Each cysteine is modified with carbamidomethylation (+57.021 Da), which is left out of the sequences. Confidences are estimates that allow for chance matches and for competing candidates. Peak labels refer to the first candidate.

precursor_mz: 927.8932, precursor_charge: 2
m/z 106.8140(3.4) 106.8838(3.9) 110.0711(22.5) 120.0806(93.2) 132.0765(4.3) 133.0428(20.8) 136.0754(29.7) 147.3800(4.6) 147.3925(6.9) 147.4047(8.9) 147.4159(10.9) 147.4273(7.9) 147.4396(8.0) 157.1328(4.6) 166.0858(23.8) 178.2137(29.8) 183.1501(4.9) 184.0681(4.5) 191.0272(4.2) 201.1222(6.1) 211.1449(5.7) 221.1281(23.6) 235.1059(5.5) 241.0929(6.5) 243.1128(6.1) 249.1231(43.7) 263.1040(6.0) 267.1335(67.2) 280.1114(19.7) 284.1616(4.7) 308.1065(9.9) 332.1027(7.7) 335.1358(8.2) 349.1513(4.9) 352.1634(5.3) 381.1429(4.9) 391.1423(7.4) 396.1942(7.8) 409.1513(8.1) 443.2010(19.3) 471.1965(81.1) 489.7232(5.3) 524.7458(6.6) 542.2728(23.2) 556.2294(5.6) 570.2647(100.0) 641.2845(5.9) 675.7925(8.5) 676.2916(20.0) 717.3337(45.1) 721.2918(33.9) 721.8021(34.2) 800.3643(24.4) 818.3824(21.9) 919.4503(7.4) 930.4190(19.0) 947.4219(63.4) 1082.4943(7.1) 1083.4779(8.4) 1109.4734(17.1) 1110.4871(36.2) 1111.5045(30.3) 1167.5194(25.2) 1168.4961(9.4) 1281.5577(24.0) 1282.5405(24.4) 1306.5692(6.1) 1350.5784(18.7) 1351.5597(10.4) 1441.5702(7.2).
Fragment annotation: 570.2647 -> b5; 120.0806 -> immonium F; 471.1965 -> b4; 267.1335 -> y2; 947.4219 -> b8; 717.3337 -> b6; 249.1231 -> y2-18; 1110.4871 -> b9; 721.8021 -> b12^2+ isotope; 721.2918 -> b12^2+; 1111.5045 -> b9 isotope; 136.0754 -> immonium Y; 1167.5194 -> b10; 800.3643 -> b7-18; 1282.5405 -> b11 isotope; 1281.5577 -> b11; 166.0858 -> y1; 542.2728 -> a5; 110.0711 -> immonium H; 818.3824 -> b7; 133.0428 -> immonium C(cam); 280.1114 -> internal CF-28; 443.2010 -> a4; 308.1065 -> internal CF; 335.1358 -> internal YGN; 409.1513 -> internal CFT; 396.1942 -> y3-18; 332.1027 -> internal GNC; 391.1423 -> internal CFT-18; 1441.5702 -> b12; 1082.4943 -> a9; 263.1040 -> b2; 641.2845 -> b11^2+; 556.2294 -> y4-18; 235.1059 -> a2
Candidates, best first:
#1 DFAHVFTEYGNCFTF	99%
Elemental formula: C87H111N19O25S; Error: -0.0 ppm; Peptide ends: one end was not made by the enzyme; Order taken from the database: D1-F2, A3-H4

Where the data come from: The fragmentation method was HCD, and the measurements were made on Orbitrap Fusion ETD. Source: synthetic peptides.